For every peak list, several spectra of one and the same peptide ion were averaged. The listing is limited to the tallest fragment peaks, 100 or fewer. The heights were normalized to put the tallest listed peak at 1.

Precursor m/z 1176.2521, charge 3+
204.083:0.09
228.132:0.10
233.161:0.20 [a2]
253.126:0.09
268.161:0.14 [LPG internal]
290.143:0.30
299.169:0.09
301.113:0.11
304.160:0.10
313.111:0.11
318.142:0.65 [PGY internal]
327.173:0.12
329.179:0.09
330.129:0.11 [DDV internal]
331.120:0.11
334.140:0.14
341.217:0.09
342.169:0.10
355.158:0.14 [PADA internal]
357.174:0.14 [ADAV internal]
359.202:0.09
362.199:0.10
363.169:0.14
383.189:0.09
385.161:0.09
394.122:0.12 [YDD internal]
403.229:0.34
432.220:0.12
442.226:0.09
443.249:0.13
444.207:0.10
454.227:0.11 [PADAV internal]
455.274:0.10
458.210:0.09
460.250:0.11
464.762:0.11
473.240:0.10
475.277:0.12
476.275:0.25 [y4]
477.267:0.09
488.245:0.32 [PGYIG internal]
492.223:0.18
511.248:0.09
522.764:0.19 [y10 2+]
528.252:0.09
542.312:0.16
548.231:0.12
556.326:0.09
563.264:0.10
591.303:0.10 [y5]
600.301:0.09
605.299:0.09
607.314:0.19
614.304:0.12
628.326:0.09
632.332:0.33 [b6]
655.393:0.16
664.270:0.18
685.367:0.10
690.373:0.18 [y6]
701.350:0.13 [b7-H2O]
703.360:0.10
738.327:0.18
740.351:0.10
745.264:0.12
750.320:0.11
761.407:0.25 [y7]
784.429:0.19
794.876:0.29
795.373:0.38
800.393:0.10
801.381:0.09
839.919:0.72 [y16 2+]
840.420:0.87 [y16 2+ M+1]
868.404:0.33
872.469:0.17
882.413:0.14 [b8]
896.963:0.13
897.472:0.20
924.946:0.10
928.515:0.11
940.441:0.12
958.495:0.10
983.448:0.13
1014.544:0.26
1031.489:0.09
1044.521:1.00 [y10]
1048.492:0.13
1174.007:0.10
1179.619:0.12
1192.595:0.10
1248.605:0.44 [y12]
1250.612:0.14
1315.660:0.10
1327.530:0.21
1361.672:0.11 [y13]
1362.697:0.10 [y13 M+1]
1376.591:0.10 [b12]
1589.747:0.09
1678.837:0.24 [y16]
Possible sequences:
1. LFSQGVSYTYDDVIFLPGYIGFPADAVDLSTR, 90%
Mods: none; Formula: C165H240N36O50; Calculated mass: 3525.7344 Da; Explained intensity: 42%; Residues the ladder does not order: L1-V6, S7-Y8, T9-D12, V13-L16, P17-Y19, G21-F22, P23-D25, L29-R32

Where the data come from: Material from Zea mays was analysed. Fragmentation method: CID.